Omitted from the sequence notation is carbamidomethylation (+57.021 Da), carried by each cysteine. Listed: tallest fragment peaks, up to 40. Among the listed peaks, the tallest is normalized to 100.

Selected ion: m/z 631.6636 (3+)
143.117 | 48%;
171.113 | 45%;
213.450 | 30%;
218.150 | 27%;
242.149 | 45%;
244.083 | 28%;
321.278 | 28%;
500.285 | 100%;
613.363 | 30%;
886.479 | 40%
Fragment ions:
143.117  a2
171.113  b2
218.150  y2
242.149  b3
500.285  y6
613.363  y7
886.479  y10
Candidate: GLAYVLFNEDGTLGGPAAK
ID confidence: 90%
Other contenders: n/a
Modified residues: none
Elemental formula: C86H133N21O27
Theoretical neutral mass: 1891.9680 Da
Mass error: +0.5 ppm
Intensity explained: 80%
Observed mass: 1891.969 Da
Residues whose order the peaks leave open: G1-L2, Y4-E9, D10-T12, G14-A17, A18-K19

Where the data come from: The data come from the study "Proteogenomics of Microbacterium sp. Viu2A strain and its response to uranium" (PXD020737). Source species: Microbacterium sp. Conditions of this sample: strain: Viu2A. Enzyme used for proteolysis: trypsin. Instrument = Q Exactive HF.